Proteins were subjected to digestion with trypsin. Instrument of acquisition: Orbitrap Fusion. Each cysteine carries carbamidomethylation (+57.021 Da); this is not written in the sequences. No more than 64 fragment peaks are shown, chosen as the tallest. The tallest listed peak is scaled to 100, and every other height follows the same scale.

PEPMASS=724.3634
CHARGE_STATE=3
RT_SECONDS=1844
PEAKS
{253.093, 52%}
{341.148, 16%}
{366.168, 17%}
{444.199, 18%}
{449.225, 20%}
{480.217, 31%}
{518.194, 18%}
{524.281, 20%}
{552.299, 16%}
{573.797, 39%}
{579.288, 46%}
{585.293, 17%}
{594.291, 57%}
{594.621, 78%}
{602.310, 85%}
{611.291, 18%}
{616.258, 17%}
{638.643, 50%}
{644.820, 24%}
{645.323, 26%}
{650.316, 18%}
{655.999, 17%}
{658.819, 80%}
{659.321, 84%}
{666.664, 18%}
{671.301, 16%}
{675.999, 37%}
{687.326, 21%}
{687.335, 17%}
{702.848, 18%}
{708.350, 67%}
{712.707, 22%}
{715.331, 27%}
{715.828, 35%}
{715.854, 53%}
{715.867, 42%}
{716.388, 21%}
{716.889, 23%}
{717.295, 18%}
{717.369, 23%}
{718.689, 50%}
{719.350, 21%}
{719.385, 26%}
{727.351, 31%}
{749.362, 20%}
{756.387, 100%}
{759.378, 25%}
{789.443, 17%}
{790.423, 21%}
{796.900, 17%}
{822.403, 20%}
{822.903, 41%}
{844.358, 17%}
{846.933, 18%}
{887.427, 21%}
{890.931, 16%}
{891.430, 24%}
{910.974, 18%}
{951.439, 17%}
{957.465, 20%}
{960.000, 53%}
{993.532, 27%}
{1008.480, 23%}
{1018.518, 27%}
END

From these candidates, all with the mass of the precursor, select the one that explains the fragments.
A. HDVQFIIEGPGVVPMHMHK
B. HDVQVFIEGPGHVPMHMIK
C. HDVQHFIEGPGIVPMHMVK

Select B (HDVQVFIEGPGHVPMHMIK). How many b and y ions does each candidate match? 3 for A, 12 for B and 4 for C.

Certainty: 98%
Fragment assignments: 756.387 (y6), 602.310 (y11++), 659.321 (b12++ isotope), 658.819 (b12++), 708.350 (b13++), 960.000 (y17++), 253.093 (b2), 718.689 (p-NH3+++), 579.288 (b5), 573.797 (y10++), 480.217 (b4), 891.430 (b16++ isotope), 1008.480 (b9-NH3), 822.403 (b15++), 650.316 (b12-NH3++), 951.439 (b8-NH3), 796.900 (y14++), 890.931 (b16++)